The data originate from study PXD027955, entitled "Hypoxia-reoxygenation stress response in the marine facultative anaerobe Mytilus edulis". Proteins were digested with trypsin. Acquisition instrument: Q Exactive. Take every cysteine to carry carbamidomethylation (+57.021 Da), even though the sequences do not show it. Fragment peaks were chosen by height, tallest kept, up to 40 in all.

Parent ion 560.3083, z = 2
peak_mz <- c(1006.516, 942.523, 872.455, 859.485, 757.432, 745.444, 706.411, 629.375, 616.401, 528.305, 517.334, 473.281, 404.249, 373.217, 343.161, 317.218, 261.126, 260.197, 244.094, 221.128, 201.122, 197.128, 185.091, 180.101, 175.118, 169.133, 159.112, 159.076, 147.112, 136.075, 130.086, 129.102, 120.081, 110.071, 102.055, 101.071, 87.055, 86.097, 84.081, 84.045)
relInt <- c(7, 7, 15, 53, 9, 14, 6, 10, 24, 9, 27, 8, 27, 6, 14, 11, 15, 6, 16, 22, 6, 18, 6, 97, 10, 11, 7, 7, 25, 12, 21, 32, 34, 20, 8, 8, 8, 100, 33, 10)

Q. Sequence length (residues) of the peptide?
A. 10 residues.

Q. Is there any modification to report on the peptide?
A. Yes, the peptide bears oxidation on M2.

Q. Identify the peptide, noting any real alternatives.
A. LM[Oxidation]NEVLSGIK - 0.99

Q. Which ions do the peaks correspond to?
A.
84.045  imm E-H2O
84.081  imm K-NH3
86.097  imm L/I
87.055  imm N
102.055  imm E
129.102  y1-H2O
130.086  y1-NH3
147.112  y1
197.128  b2-CH4SO
201.122  internal LS
244.094  internal NE
260.197  y2
261.126  b2
317.218  y3
343.161  internal NEV
404.249  y4
517.334  y5
528.305  precursor-CH4SO 2+
616.401  y6
745.444  y7
859.485  y8
942.523  y9-CH4SO
1006.516  y9